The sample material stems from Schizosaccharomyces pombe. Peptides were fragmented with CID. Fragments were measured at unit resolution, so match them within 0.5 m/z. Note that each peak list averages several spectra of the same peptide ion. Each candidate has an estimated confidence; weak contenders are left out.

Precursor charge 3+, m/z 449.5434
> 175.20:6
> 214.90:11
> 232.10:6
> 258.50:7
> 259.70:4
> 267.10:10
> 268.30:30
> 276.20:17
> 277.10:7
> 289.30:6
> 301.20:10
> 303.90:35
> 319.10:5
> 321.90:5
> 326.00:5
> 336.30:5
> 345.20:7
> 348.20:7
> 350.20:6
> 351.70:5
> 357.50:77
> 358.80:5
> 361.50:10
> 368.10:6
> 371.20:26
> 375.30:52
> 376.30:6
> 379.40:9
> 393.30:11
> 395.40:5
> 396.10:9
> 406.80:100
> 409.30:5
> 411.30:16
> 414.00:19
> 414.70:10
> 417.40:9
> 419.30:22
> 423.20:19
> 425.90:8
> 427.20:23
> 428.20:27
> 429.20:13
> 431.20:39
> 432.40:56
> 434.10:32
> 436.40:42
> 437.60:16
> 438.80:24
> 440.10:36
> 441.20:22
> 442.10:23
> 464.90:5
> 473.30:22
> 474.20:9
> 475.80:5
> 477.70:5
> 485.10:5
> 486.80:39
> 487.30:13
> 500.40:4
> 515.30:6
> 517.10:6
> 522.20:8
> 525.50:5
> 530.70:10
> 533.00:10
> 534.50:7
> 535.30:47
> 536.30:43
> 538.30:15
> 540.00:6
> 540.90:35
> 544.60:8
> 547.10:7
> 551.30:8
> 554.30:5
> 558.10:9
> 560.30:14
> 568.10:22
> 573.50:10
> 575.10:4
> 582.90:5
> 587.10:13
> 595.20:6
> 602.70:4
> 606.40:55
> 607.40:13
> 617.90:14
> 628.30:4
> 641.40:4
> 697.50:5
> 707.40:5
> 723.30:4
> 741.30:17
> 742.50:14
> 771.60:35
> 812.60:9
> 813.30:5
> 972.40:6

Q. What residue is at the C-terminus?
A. That is arginine (R).

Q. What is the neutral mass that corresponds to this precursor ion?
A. With 1.00728 as the proton mass, (m/z − 1.00728) × 3 = 1345.608 Da.

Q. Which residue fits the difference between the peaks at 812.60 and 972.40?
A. They sit 159.80 apart, and that matches cysteine (C) with carbamidomethylation (residue mass 160.03).

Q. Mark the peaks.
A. y1 = 175.20, y4²⁺ = 268.30, y2 = 276.20, y5²⁺ = 303.90, b6²⁺ = 371.20, y3 = 375.30, y3 iso1 = 376.30, b7²⁺ = 406.80, y7²⁺ = 442.10, b8²⁺ = 486.80, y4 = 535.30, y9²⁺ = 568.10, b10²⁺ = 587.10, y5 = 606.40, y5 iso1 = 607.40, b5 = 628.30, b6 = 741.30, b7 = 812.60, b8 = 972.40

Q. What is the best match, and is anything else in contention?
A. DPDHYIAC(cam)VTR [almost certain]

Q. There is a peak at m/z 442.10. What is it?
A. Assignment for m/z 442.10: y7²⁺, i.e. the last 7 residues (YIACVTR), charge 2+.

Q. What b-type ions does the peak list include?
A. b5, b6, b7, b8 and b10.

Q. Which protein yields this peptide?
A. Polynucleotide 5'-hydroxyl-kinase grc3 (grc3, Q9UU96), residues 416 to 426.

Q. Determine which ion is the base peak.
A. m/z: 406.80 | Ion: b7²⁺ | Description: the first 7 residues (DPDHYIA), charge 2+